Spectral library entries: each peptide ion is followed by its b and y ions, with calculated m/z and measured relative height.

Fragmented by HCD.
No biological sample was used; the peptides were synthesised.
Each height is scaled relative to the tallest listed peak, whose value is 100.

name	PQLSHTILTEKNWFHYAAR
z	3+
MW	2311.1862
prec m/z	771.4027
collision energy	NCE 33
Mass  Abund  label
175.119  35.7  y1+
226.119  100.0  b2+
246.156  4.8  y2+
309.161  7.1  y5++
317.193  9.5  y3+
339.203  21.4  b3+
426.235  7.1  b4+
480.257  33.3  y4+
563.294  7.1  b5+
596.804  7.1  y9++
617.315  78.6  y5+
664.341  26.2  b6+
711.849  9.5  y11++
764.384  54.8  y6+
768.391  7.1  y12++
824.933  7.1  y13++
875.457  9.5  y14++
943.987  19.0  y15++
950.463  52.4  y7+
987.503  35.7  y16++
1044.045  23.8  y17++
1064.506  54.8  y8+
1069.545  7.1  b18++
1192.601  19.0  y9+
1422.691  7.1  y11+
//

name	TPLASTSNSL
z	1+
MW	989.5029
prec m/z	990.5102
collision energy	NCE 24
Mass  Abund  label
199.108  5.0  b2+
312.192  10.0  b3+
333.177  3.0  y3+
383.229  35.0  b4+
420.209  6.0  y4+
470.261  53.0  b5+
521.257  13.0  y5+
571.309  34.0  b6+
608.289  45.0  y6+
658.341  36.0  b7+
679.326  48.0  y7+
772.384  53.0  b8+
792.410  17.0  y8+
859.416  100.0  b9+
889.463  15.0  y9+
//

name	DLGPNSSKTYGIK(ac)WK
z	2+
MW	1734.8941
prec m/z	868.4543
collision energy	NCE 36
Mass  Abund  label
147.113  35.0  y1+
229.118  22.0  b2+
286.140  7.0  b3+
333.192  100.0  y2+
503.298  86.0  y3+
616.382  7.0  y4+
620.340  5.0  y10++
671.299  6.0  b7+
673.403  44.0  y5+
725.888  24.0  y12++
754.399  37.0  y13++
836.466  40.0  y6+
937.514  54.0  y7+
1063.505  6.0  b10+
1065.609  24.0  y8+
1120.527  9.0  b11+
1152.641  25.0  y9+
1233.611  6.0  b12+
1239.673  21.0  y10+
1353.716  6.0  y11+
1450.769  7.0  y12+
//

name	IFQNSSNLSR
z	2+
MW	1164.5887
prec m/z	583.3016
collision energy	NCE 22
Mass  Abund  label
175.119  6.0  y1+
261.160  64.0  b2+
262.151  20.0  y2+
375.235  9.0  y3+
389.218  32.0  b3+
453.225  100.0  y8++
489.278  10.0  y4+
503.261  11.0  b4+
526.760  71.0  y9++
576.310  28.0  y5+
590.293  8.0  b5+
663.342  32.0  y6+
777.385  79.0  y7+
791.368  2.0  b7+
904.452  4.0  b8+
905.444  95.0  y8+
991.484  1.0  b9+
1052.512  13.0  y9+
//

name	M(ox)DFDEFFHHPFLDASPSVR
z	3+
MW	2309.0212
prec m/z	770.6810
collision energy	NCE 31
Mass  Abund  label
175.119  18.8  y1+
263.070  24.7  b2+
410.138  12.9  b3+
458.272  12.9  y4+
525.165  5.9  b4+
544.790  15.3  y10++
545.304  14.1  y5+
613.320  12.9  y11++
616.341  28.2  y6+
681.849  4.7  y12++
731.368  29.4  y7+
755.383  5.9  y13++
828.918  11.8  y14++
844.452  27.1  y8+
893.439  17.7  y15++
950.952  28.2  y16++
991.521  15.3  y9+
1024.487  22.4  y17++
1082.000  10.6  y18++
1088.573  100.0  y10+
1225.632  16.5  y11+
//

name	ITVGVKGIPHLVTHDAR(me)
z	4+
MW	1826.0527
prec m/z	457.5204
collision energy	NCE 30
Mass  Abund  label
189.135  20.0  y1+
215.139  34.0  b2+
256.632  13.0  y4++
260.172  100.0  y2+
307.156  14.0  y5++
321.510  8.0  y8+++
353.861  35.0  y9+++
356.690  8.0  y6++
375.199  27.0  y3+
413.233  21.0  y7++
439.275  2.0  b13+++
453.261  23.0  y12+++
481.762  32.0  y8++
486.284  2.0  y13+++
501.808  12.0  b10++
505.291  60.0  y14+++
512.258  27.0  y4+
530.288  68.0  y9++
538.314  47.0  y15+++
571.997  47.0  y16+++
613.305  76.0  y5+
615.341  30.0  y11++
655.414  18.0  b7+
679.389  40.0  y12++
712.374  79.0  y6+
757.434  30.0  y14++
768.498  3.0  b8+
825.458  49.0  y7+
962.517  5.0  y8+
1002.609  3.0  b10+
1059.569  27.0  y9+
//

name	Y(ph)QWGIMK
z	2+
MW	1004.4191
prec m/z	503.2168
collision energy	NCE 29
Mass  Abund  label
147.113  23.0  y1+
278.153  43.0  y2+
372.096  30.0  b2+
391.237  5.0  y3+
448.259  45.0  y4+
558.175  9.0  b3+
615.196  8.0  b4+
634.338  100.0  y5+
762.397  7.0  y6+
//

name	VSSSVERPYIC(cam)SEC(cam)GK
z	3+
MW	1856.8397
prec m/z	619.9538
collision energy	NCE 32
Mass  Abund  label
147.113  11.0  y1+
187.108  24.0  b2+
204.134  13.0  y2+
361.172  1.0  b4+
364.165  24.0  y3+
370.639  2.0  y6++
460.240  2.0  b5+
493.208  4.0  y4+
580.240  11.0  y5+
635.289  11.0  y10++
699.811  29.0  y11++
740.270  16.0  y6+
749.345  26.0  y12++
792.861  34.0  y13++
827.864  5.0  b14++
836.377  100.0  y14++
853.354  9.0  y7+
879.893  88.0  y15++
1005.500  2.0  b9+
1113.470  10.0  y9+
//

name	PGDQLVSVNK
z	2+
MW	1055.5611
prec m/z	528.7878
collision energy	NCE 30
Mass  Abund  label
147.113  43.0  y1+
155.081  28.0  b2+
261.156  70.0  y2+
270.108  52.0  b3+
360.224  23.0  y3+
398.167  54.0  b4+
447.256  98.0  y4+
511.251  60.0  b5+
546.325  60.0  y5+
610.320  42.0  b6+
659.409  40.0  y6+
697.352  21.0  b7+
787.467  24.0  y7+
796.420  8.0  b8+
902.494  35.0  y8+
910.463  8.0  b9+
959.516  100.0  y9+
//

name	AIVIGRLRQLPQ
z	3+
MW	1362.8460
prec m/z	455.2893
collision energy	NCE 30
Mass  Abund  label
147.076  1.0  y1+
185.128  8.0  b2+
244.129  8.0  y2+
284.197  1.0  b3+
484.293  6.0  y8++
540.835  22.0  y9++
560.869  3.0  b10++
590.370  100.0  y10++
646.912  4.0  y11++
//

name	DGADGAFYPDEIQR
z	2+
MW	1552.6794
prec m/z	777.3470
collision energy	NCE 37
Mass  Abund  label
173.056  34.0  b2+
175.119  18.0  y1+
244.093  34.0  b3+
303.178  7.0  y2+
359.120  12.0  b4+
416.141  5.0  b5+
416.262  16.0  y3+
487.178  8.0  b6+
545.304  50.0  y4+
634.247  2.0  b7+
660.331  8.0  y5+
757.384  100.0  y6+
920.447  53.0  y7+
1067.516  53.0  y8+
1138.553  10.0  y9+
1195.574  18.0  y10+
1310.601  5.0  y11+
//

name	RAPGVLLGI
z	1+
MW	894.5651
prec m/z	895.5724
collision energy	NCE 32
Mass  Abund  label
228.146  94.7  b2+
302.207  7.9  y3+
382.220  17.1  b4+
415.292  11.8  y4+
481.288  21.1  b5+
594.372  29.0  b6+
668.434  100.0  y7+
707.456  34.2  b7+
739.471  44.7  y8+
764.478  39.5  b8+
//